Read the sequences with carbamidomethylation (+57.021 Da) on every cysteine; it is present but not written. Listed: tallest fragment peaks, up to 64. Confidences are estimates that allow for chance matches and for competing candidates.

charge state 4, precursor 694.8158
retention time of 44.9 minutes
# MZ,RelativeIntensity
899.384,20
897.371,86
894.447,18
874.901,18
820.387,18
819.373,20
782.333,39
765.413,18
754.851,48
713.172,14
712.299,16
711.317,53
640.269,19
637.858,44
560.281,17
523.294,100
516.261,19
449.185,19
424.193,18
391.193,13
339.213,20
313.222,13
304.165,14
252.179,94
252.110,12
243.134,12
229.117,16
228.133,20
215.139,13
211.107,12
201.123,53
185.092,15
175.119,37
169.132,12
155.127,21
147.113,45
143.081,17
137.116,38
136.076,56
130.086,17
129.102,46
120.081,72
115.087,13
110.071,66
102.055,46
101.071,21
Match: TAHNSEAADLEESFNEHELEPSSPK(+8.01)
Confidence: 0.99
Modifications: a heavy SILAC label on K25
Calculated monoisotopic mass: 2775.2351 Da
Mass error: -0.4 ppm
Intensity explained: 68%
Cleavages seen: 13 of 24
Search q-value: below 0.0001
From protein: Isoform 2 of PHD finger protein 6 (PHF6, Q8IWS0-2)
Measured neutral mass: 2775.234 Da
Stretches of unproven order: T1-N4, S5-E6, L10-E11, S13-E16, H17-E18, L19-E20, P21-S22
Matched peaks:
* 523.294 = y5
* 252.179 = y2
* 897.371 = b9
* 120.081 = immonium F
* 110.071 = immonium H
* 711.317 = b7
* 201.123 = internal-DL-CO
* 754.851 = y13++
* 102.055 = immonium E
* 782.333 = b8
* 137.116 = y1-H2O
* 155.127 = y1
* 339.213 = y3
* 819.373 = y14++
* 516.261 = y9++
* 640.269 = b6
* 449.185 = b9++
* 765.413 = y7
* 874.901 = y15-H2O++
* 424.193 = b4
* 143.081 = internal-AA
* 229.117 = internal-DL
* 185.092 = internal-PS
* 215.139 = internal-LE-CO
* 115.087 = internal-AA-CO
* 243.134 = internal-LE
* 252.110 = internal-HN

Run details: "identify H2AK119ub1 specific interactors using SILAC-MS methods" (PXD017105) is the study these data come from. Material from Homo sapiens was analysed. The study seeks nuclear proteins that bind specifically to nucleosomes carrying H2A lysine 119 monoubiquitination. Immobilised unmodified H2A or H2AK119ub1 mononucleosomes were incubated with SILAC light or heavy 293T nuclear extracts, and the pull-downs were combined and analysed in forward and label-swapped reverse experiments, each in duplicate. Sample details: strain: HEK293T; material: nuclear extract pull-down; extract: mononucleosome pull-down, in-gel digest; bait: H2AK119ub1 mononucleosome and unmodified H2A mononucleosome mixed. Proteins were cut into peptides with trypsin. How were the spectra acquired? On Q Exactive, using HCD.